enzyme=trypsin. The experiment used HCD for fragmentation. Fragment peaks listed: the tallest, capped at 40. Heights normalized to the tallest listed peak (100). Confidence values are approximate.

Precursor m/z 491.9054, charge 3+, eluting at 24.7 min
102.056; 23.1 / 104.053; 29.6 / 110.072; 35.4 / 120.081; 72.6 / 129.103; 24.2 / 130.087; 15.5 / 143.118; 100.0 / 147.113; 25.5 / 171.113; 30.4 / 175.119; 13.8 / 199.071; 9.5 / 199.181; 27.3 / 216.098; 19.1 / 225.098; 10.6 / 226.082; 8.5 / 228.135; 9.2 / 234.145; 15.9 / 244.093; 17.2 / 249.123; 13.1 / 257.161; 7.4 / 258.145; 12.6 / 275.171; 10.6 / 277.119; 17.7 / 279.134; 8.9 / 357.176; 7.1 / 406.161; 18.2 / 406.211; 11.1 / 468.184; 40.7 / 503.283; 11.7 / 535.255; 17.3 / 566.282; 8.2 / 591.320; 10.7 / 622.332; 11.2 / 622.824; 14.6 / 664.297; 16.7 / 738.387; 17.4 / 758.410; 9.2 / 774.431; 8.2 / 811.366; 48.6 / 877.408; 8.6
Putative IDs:
#1 HSNEMTGTIENIK	90%
PTMs: none
Precursor mass error: +1.0 ppm
Matched intensity: 31%
Bonds covered: 5 of 12
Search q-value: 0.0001
Measured neutral mass: 1472.694 Da
Ion assignments: 102.056 imm E, 104.053 imm M, 110.072 imm H, 129.103 y1-H2O, 130.087 y1-NH3, 147.113 y1, 225.098 b2, 226.082 b4-NH3++, 357.176 int(IEN), 468.184 b4, 503.283 y4, 664.297 b12++, 774.431 y7